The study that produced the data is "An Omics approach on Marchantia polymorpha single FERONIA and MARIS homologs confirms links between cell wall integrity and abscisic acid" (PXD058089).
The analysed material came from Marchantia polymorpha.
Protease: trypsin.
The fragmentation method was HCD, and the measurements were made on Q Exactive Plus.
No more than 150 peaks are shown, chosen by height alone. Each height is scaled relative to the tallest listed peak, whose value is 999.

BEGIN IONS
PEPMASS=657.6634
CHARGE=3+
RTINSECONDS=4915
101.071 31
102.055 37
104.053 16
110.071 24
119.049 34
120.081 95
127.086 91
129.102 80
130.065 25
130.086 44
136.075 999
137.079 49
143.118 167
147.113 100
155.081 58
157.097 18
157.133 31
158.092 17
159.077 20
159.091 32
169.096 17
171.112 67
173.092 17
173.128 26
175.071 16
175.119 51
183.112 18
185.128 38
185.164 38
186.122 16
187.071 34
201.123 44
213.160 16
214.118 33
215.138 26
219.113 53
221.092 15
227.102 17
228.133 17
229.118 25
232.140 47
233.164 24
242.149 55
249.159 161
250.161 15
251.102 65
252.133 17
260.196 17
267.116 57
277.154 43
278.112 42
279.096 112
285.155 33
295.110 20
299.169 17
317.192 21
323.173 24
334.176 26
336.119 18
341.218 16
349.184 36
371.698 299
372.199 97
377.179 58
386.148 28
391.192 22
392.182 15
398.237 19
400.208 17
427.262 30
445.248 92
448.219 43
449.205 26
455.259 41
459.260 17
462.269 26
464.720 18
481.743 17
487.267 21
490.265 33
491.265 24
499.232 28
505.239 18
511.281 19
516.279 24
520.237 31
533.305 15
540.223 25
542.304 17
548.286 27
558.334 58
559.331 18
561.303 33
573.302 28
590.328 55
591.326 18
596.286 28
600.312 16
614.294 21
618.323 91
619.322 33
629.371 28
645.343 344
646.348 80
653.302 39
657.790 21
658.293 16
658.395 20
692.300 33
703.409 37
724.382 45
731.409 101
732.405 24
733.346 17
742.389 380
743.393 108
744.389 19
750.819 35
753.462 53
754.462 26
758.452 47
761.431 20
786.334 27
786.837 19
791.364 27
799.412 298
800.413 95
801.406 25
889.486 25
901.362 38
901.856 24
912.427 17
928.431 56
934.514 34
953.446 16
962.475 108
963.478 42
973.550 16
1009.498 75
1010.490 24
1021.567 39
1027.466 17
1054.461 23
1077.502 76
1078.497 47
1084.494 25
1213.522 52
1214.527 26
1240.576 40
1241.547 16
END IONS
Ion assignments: Imm-Y at 136.075, y7+ at 742.389, y6+ at 645.343, y7++ at 371.698, y8+ at 799.412, int. VA-CO at 143.118, a2+ at 249.159, int. YD at 279.096, y9+ at 962.475, y7+ 13C at 743.393, b8+ at 731.409, y1+ at 147.113, y7++ 13C at 372.199, y8+ 13C at 800.413, b7+ at 618.323, int. GP-CO at 127.086, y6+ 13C at 646.348, y1-H2O+ at 129.102, y10+ at 1077.502, b10+ at 1009.498, int. VA at 171.112, int. YD-CO at 251.102, int. YGGV at 377.179, int. GP at 155.081, int. AGL at 242.149, a7+ at 590.328, Imm-Y 13C at 137.079, y10+ 13C at 1078.497, y1-NH3+ at 130.086, b2+ at 277.154, int. YGG at 278.112, y9+ 13C at 963.478, y11+ at 1240.576, int. AI at 185.128, a8+ at 703.409, int. GGVA at 285.155, b7+ 13C at 619.322, int. GGV at 214.118, b6+ at 561.303, b5+ at 490.265, int. AI-CO at 157.133, int. PGC[+57.0215]A at 386.148, int. PGC[+57.0215]AI at 499.232, int. PPGC[+57.0215]AI at 596.286, y5+ at 548.286, a5+ at 462.269, b3+ at 334.176, int. GLYD at 449.205, y6++ at 323.173, int. DYG at 336.119, int. GV at 157.097, a7+ 13C at 591.326, int. GPP at 252.133, y2+ at 260.196, y8++ at 400.208, y9++ at 481.743, int. GVA at 228.133, b7-H2O+ at 600.312, int. VAGL at 341.218, int. LYD at 392.182, a2+ 13C at 250.161, a6+ at 533.305, int. YG at 221.092
Ranked matches:
  IYGGVAGLYDYGPPGC[+57.0215]AIK, 99%
Modified residues: carbamidomethylation on C16
Monoisotopic mass: 1969.9608 Da
Share of listed intensity explained: 67%
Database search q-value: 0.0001
Source protein: glycine--tRNA ligase (AXG93_2852s1130, A0A176WKK4)
Position in protein: 100-118
Species: Marchantia polymorpha
Measured neutral mass: 1969.968 Da
Stretches of unproven order: I1-Y2, G4-V5, G15-A17